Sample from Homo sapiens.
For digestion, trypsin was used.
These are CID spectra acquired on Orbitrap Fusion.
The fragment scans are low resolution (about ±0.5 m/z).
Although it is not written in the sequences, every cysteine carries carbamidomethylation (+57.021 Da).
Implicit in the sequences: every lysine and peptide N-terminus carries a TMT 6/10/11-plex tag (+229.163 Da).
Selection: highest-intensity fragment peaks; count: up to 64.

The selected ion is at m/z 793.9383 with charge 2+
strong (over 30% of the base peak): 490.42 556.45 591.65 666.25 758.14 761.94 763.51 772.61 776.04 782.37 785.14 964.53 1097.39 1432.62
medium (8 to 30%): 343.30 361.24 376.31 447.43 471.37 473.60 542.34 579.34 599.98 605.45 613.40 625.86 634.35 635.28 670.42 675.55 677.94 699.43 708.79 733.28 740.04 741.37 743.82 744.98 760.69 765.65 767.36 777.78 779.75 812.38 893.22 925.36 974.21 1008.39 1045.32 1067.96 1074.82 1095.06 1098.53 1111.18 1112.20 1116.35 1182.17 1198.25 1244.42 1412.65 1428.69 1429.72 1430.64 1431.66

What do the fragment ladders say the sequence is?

The 2+ precursor at m/z 793.9383 corresponds to a neutral mass of 1585.862 Da.

The y series goes from the C-terminus, and its starting value is water plus a proton (19.018):
y 490.42: +471.40 = a mass that would fit K(+229.16) + N
y 974.21: +483.79 = a gap, left open
y 1045.32: +71.11 = A
y 1116.35: +71.03 = A
y 1244.42: +128.07 = Q
Between the last y ion and the whole peptide (MH+): 342.45 = L/I with the terminal +229.16

Reading the b ions from the N-terminus, with a proton (1.007) as the start:
b1 343.30: +342.29 = L/I with the terminal +229.16
b2 471.37: +128.07 = Q
b3 542.34: +70.97 = A
b4 613.40: +71.06 = A
b5 670.42: +57.02 = G
b6 741.37: +70.95 = A
b7 812.38: +71.01 = A
b8 925.36: +112.98 = L/I
b10 1097.39: +172.03 = a mass that would fit A + T, or D + G
b 1412.65: +315.26 = a mass that would fit E + W
Taking water and the last b ion from MH+ leaves 156.21 = R

Putting the steps together: LQAAGAAL[172.03][315.26]R. This is not a full sequence. Read L as L or I.

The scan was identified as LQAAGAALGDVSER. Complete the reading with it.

172.03 Da is GD, whose residues add up to 172.048.
315.26 Da is VSE, whose residues add up to 315.143.
The peptide's calculated mass is 1585.863 Da.

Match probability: 99%
What each peak is:
b1 343.30
b2 471.37
y4 490.42
b3 542.34
b4 613.40
b5 670.42
b6 741.37
parent-H2O²⁺ 785.14
b7 812.38
b8 925.36
b9-H2O 964.53
y10 974.21
y11 1045.32
b10 1097.39
b10 M+1 1098.53
y12 1116.35
y13 1244.42
b13 1412.65